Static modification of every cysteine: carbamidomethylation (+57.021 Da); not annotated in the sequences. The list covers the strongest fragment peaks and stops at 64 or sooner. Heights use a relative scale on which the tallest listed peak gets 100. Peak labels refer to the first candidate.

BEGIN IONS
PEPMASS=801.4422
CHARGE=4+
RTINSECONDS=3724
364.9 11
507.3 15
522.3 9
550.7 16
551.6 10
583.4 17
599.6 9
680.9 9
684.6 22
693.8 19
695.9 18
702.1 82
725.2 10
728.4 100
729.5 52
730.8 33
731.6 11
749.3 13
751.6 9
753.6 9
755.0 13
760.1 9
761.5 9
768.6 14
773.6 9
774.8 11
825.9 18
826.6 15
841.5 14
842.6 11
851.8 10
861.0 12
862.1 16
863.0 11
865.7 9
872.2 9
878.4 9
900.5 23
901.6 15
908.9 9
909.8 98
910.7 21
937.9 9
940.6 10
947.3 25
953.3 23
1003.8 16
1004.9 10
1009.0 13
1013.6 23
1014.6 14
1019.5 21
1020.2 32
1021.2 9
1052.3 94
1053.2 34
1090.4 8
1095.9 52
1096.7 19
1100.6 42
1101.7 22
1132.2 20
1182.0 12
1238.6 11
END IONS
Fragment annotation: y7 (728.4) | y7++ (364.9) | y8 +L (841.5) | y9 +V (940.6) | y17++ (861.0) | y18++ +P (909.8) | y19++ +S (953.3) | y20++ +T (1003.8) | y21++ +P (1052.3) | y21+++ (702.1) | y22++ +S (1095.9) | y22+++ (730.8) | b8 (900.5) | b9 +I (1013.6) | b9++ (507.3) | b10 +S (1100.6) | b11++ +P (599.6) | b22++ (1132.2) | b23++ +V (1182.0) | b15-H2O++ (761.5) | y11++ or b5-H2O (583.4) | y7 13C (729.5) | b8 13C (901.6) | b9 13C (1014.6) | b10 13C (1101.7)
Shortlist:
1. MERPSISVISPTSPGALKDAPQVLPGQLSVK (prob. 0.90)
Mods: none; Monoisotopic mass: 3201.7431 Da; Mass error: -1.1 ppm; Neutral mass: 3201.740 Da; Order taken from the database: M1-V8, G15-Q22, P25-K31

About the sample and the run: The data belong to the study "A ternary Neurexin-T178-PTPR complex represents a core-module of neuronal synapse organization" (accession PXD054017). The study's record names Mus musculus and Rattus norvegicus. Conditions of this sample: material: brain membrane fraction; genotype: NRX3 knockout; treatment: affinity purification with anti-NRX3; method: Orbitrap Elite, CID top10. Protease used: trypsin. The fragments were produced by CID. The fragment scans are low resolution (about ±0.5 m/z).